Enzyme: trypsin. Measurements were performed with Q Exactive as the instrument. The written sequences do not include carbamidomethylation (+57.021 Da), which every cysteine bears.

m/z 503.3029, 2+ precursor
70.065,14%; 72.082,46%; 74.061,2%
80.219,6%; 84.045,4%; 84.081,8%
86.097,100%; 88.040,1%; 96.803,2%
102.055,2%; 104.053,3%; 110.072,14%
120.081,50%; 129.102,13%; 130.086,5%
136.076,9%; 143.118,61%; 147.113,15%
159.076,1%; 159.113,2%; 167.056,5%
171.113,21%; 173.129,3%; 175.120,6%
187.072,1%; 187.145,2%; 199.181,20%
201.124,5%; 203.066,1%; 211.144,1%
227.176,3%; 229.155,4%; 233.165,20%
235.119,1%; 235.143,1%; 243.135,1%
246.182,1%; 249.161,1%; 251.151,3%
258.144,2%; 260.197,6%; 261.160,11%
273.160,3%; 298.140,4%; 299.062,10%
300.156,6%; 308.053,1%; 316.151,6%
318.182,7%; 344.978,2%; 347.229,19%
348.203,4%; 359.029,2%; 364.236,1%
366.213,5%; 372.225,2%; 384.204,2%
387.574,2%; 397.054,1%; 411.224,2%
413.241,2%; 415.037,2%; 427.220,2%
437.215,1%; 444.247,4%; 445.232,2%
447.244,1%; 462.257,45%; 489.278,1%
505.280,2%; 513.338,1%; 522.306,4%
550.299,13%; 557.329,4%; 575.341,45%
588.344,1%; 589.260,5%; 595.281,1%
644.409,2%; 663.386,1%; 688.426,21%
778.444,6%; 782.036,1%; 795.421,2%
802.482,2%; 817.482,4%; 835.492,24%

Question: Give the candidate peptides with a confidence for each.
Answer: AVFLIN(+0.98)SLK
Match probability: 99%
Competing matches: n/a

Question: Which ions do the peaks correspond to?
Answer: 72.08 (Imm-V); 84.08 (Imm-K-NH3); 86.10 (Imm-L/I); 120.08 (Imm-F); 129.10 (y1-H2O); 130.09 (y1-NH3); 143.12 (a2); 147.11 (y1); 171.11 (b2); 173.13 (internal SL-CO); 199.18 (internal LI-CO); 201.12 (internal SL); 203.07 (internal N(+0.98)S); 227.18 (internal LI); 233.17 (internal FL-CO); 260.20 (y2); 261.16 (internal FL); 298.14 (internal IN(+0.98)S-H2O); 316.15 (internal IN(+0.98)S); 318.18 (b3); 347.23 (y3); 444.25 (y4-H2O); 445.23 (y4-NH3); 462.26 (y4); 557.33 (y5-H2O); 575.34 (y5); 688.43 (y6); 817.48 (y7-H2O); 835.49 (y7)

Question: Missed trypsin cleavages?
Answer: No site was missed.

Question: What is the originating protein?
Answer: Cell division protein ZapB (FUT82_02840, A0A0B7GXT1, Treponema phagedenis), residues 17 to 25.

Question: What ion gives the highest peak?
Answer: It is Imm-L/I at m/z 86.097: the immonium ion of leucine or isoleucine.